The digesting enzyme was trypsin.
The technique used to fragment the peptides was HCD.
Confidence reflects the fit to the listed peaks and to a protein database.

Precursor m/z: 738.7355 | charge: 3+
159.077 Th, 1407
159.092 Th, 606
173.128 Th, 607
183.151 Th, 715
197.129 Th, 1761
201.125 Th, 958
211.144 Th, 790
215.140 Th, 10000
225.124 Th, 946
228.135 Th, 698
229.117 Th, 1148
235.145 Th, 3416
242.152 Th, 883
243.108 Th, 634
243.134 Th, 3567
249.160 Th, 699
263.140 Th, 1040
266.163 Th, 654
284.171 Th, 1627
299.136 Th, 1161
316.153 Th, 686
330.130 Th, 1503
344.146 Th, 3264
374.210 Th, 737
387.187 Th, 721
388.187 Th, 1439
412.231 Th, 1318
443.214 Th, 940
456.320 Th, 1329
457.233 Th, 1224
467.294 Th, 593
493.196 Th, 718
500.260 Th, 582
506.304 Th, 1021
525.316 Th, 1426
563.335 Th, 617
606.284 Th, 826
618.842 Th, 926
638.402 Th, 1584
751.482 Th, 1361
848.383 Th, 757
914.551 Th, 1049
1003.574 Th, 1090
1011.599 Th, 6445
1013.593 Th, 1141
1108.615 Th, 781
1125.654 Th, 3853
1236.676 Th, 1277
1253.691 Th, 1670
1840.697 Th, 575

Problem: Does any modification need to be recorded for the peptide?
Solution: Modifications to report: none.

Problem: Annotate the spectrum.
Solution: y(2) 284.171, y(3) 412.231, y(4) 525.316, y(5) 638.402, y(6) 751.482, y(7) 914.551, y(8) 1011.599, y(8)(2+) 506.304, y(9) 1125.654, y(9)(2+) 563.335, y(10) 1253.691, b(2) 243.134, y(2)-18 266.163, y(9)-17 1108.615, y(10)-17 1236.676, y(10)-17(2+) 618.842, b(2)-18 225.124, b(3)-18 388.187, a(2) 215.140, int. DL-28 201.125, int. DL 229.117, int. YV-28 235.145, int. LQ 242.152, int. QN 243.108, int. YV 263.140, int. VDD 330.130, int. DDL 344.146, int. PYL 374.210, int. VDDL 443.214, int. DDLL 457.233, int. YVDD 493.196

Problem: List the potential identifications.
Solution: EIYVDDLLQNPYLLLQHK (confidence 99%)

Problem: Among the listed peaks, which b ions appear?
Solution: b2.

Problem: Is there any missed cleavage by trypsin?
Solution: Zero missed sites.

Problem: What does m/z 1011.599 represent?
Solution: m/z 1011.599 corresponds to y(8), i.e. the last 8 residues (PYLLLQHK), charge 1+.

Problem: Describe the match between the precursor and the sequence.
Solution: Theoretical m/z = 738.7317, thus error = +5.2 ppm.